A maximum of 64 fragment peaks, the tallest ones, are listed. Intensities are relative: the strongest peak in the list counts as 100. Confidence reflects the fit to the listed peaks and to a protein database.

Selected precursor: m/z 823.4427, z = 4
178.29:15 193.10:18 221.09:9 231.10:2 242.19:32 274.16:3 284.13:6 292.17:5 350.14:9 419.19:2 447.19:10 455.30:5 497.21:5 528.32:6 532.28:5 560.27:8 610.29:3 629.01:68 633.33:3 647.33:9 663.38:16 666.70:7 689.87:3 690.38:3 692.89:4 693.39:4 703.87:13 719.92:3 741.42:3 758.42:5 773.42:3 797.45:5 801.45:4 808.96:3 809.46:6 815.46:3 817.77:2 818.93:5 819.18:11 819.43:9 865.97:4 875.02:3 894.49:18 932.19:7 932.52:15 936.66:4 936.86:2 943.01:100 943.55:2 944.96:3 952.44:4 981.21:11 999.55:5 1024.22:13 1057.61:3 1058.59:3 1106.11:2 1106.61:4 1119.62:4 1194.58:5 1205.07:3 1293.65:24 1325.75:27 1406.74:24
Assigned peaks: 815.46 y7 | 943.55 y8 | 1058.59 y9 | 1325.75 y12 | 663.38 y12 2+ | 719.92 y13 2+ | 801.45 y14 2+ | 865.97 y15 2+ | 894.49 y16 2+ | 943.01 y17 2+ | 629.01 y17 3+ | 999.55 y18 2+ | 666.70 y18 3+ | 1106.11 y21 2+ | 932.19 y26 3+ | 981.21 y27 3+ | 1024.22 y28 3+ | 221.09 b2 | 350.14 b3 | 497.21 b4 | 610.29 b5 | 952.44 b8 | 1194.58 b11 | 1293.65 b12 | 647.33 b12 2+ | 1406.74 b13 | 703.87 b13 2+ | 242.19 y2-H2O | 741.42 y6-NH3 | 797.45 y7-H2O | 560.27 b10-H2O 2+ | 193.10 a2 | 819.18 prec-NH3 4+ | 284.13 PGE internal | 447.19 PGEY internal | 819.43 prec-NH3 4+ isotope | 932.52 y26 3+ isotope | 1106.61 y21 2+ isotope
Leading candidate: GYEFINDIKGGVIPGEYIPAVDKGIQEQLK
Chance of being right: 0.99
Other candidates: -
Modifications: none
Chemical formula: C151H236N36O46
Theoretical neutral mass: 3289.7234 Da
Intensity explained: 83%
Backbone bonds with an ion: 17 of 29
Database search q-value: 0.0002
Organism: Escherichia coli

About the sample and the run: Taxon: Escherichia coli. Sample conditions: fraction: peptide SEC fraction 6. The protein sample was treated with trypsin for digestion. Note that the data were acquired on Orbitrap Fusion Lumos with HCD fragmentation.